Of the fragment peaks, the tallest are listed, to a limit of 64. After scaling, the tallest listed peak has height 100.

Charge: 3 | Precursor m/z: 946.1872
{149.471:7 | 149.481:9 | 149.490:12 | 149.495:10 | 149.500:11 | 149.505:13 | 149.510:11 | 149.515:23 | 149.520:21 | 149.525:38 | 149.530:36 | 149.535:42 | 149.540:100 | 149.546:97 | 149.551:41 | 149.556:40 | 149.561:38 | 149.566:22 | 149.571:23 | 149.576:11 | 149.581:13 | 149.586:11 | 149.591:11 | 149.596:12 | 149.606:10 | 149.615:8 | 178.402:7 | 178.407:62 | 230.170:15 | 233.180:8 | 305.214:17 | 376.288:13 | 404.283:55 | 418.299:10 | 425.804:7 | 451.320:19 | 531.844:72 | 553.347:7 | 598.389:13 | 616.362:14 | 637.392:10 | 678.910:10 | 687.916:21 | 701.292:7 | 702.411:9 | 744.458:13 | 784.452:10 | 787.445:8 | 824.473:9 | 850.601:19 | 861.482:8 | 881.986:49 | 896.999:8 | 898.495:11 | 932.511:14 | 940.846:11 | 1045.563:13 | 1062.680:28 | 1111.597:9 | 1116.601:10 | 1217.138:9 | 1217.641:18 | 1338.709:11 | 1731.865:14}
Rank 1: [+304.2071]-VPDGK[+304.2071]PENQFAFNGEFK[+304.2071] (high, 90%)
Modifications: a TMTpro tag on the N-terminus, a TMTpro tag on K5 and a TMTpro tag on K17
Formula: C112[13C]21H201N25[15N]6O36
Calculated mass: 2835.5377 Da
Precursor error: +0.7 ppm
Cleavages seen: 10 of 16
From protein: Inorganic pyrophosphatase 2, mitochondrial (PPA2, Q9H2U2)
Location: 243-259
Taxon: Homo sapiens
Residues whose order the peaks leave open: P2-D3, G4-K5, P6-Q9, G14-E15
Ions assigned:
{149.471:7 none | 149.481:9 none | 149.490:12 none | 149.495:10 none | 149.500:11 none | 149.505:13 none | 149.510:11 none | 149.515:23 none | 149.520:21 none | 149.525:38 none | 149.530:36 none | 149.535:42 none | 149.540:100 none | 149.546:97 none | 149.551:41 none | 149.556:40 none | 149.561:38 none | 149.566:22 none | 149.571:23 none | 149.576:11 none | 149.581:13 none | 149.586:11 none | 149.591:11 none | 149.596:12 none | 149.606:10 none | 149.615:8 none | 178.402:7 none | 178.407:62 none | 230.170:15 none | 233.180:8 none | 305.214:17 intact tag | 376.288:13 a1 | 404.283:55 b1 | 418.299:10 none | 425.804:7 none | 451.320:19 y1 | 531.844:72 none | 553.347:7 b5²⁺ | 598.389:13 y2 | 616.362:14 b3 | 637.392:10 none | 678.910:10 none | 687.916:21 none | 701.292:7 none | 702.411:9 none | 744.458:13 none | 784.452:10 y4 | 787.445:8 b9²⁺ | 824.473:9 none | 850.601:19 none | 861.482:8 none | 881.986:49 none | 896.999:8 none | 898.495:11 y5 | 932.511:14 none | 940.846:11 none | 1045.563:13 y6 | 1062.680:28 none | 1111.597:9 none | 1116.601:10 y7 | 1217.138:9 y16²⁺ | 1217.641:18 y16²⁺ iso1 | 1338.709:11 none | 1731.865:14 y12}

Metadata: Taxon: Homo sapiens. The digestion used trypsin. Acquisition: HCD on Orbitrap Fusion Lumos.